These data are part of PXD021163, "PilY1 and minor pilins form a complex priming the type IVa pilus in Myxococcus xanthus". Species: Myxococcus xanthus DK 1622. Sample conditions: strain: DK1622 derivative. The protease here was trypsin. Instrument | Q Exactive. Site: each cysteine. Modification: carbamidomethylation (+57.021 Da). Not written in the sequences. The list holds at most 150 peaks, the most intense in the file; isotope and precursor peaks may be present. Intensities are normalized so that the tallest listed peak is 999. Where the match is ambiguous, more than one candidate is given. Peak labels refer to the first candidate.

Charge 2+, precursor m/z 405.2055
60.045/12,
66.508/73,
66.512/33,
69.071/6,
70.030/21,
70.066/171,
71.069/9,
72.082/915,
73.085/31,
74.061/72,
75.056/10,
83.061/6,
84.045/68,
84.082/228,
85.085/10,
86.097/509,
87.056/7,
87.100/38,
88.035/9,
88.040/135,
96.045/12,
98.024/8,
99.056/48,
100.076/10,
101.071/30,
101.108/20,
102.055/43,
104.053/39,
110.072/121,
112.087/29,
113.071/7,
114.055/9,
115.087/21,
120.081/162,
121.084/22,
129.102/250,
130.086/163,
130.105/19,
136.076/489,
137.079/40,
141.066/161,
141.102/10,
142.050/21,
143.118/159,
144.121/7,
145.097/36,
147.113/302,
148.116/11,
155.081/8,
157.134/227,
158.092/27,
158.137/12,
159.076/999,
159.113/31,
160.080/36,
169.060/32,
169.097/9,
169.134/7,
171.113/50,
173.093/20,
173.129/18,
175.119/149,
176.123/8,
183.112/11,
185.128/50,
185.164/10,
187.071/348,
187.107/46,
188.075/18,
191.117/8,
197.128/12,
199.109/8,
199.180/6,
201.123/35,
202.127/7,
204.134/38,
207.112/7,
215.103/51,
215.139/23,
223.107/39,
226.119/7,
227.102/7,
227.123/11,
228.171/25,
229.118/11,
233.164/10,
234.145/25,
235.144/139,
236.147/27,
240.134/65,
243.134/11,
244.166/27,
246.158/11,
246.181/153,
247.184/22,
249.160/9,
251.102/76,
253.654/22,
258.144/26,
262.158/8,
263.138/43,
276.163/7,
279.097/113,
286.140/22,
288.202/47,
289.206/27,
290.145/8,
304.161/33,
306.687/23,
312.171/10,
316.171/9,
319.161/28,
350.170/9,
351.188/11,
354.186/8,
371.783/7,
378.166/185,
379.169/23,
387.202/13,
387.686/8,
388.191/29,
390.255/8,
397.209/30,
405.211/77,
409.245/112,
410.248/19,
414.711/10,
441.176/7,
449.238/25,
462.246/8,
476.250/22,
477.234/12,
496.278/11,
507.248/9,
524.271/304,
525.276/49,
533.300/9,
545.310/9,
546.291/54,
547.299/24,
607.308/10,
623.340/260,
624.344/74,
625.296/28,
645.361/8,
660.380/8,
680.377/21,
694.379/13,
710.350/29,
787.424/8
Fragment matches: y1 147.113, y2 246.181, y3 409.245, y4 524.271, y5 623.340, y5²⁺ 312.171, y6 694.379, b2 187.071, b3 286.140, y1-H2O 129.102, y1-NH3 130.086, y2-H2O 228.171, y4-NH3 507.248, b2-H2O 169.060, a1 88.040, a2 159.076, a3 258.144, int(AV-CO) 143.118, int(AV) 171.113, int(VD-CO) 187.107, int(VD) 215.103, int(YV-CO) 235.144, int(DY-CO) 251.102, int(YV) 263.138, int(DY) 279.097, int(VDY) 378.166, int(VDYV) 477.234, imm(V) 72.082, imm(K-NH3) 84.082, imm(K) 101.108, imm(Y) 136.076, imm(V) M+1 73.085, imm(K-NH3) M+1 85.085, y1-H2O M+1 130.105, imm(Y) M+1 137.079, int(AV-CO) M+1 144.121, y1 M+1 148.116, a2 M+1 160.080, b2 M+1 188.075, int(YV-CO) M+1 236.147, y2 M+1 247.184, int(VDY) M+1 379.169, y3 M+1 410.248, y4 M+1 525.276, y5 M+1 624.344
Interpretation: DAVDYVK
Reliability: 0.99
Mods: none; Elemental formula: C36H56N8O13; Theoretical neutral mass: 808.3967 Da; Explained intensity: 63%; Organism: Myxococcus xanthus; Precursor neutral mass: 808.396 Da; Stretches of unproven order: none